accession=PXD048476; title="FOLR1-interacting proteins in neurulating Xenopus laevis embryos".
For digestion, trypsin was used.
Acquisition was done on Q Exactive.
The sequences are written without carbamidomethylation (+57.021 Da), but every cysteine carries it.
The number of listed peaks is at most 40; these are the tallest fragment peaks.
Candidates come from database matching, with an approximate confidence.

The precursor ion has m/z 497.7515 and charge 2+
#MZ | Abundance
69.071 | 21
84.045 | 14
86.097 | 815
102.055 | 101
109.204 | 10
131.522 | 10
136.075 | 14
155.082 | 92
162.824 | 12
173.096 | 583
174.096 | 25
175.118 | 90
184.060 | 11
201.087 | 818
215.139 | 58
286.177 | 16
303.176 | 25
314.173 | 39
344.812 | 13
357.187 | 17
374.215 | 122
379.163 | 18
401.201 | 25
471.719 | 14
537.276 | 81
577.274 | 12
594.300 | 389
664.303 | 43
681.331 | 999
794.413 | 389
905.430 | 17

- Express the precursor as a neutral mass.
  (m/z − 1.00728) × 2 = 993.488 Da.

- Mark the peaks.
  y6 at 681.331, b2 at 201.087, immonium L/I at 86.097, y5 at 594.300, y7 at 794.413, y3 at 374.215, immonium E at 102.055, y1 at 175.118, y4 at 537.276, y6-NH3 at 664.303, b3 at 314.173, y2 at 303.176, b4 at 401.201, SGYA internal at 379.163, y3-NH3 at 357.187, y8-H2O at 905.430, a3 at 286.177, immonium E-H2O at 84.045, immonium Y at 136.075, y5-NH3 at 577.274

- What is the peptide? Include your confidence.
  AEISGYAQR
Assignment confidence: very high

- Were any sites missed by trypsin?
  The peptide contains none.

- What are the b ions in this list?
  b2, b3 and b4.

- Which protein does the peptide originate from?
  Vitellogenin-B1 (P19010), residues 58 to 66; number of other genes with the same peptide: 2.

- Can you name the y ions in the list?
  y1, y2, y3, y4, y5, y6 and y7.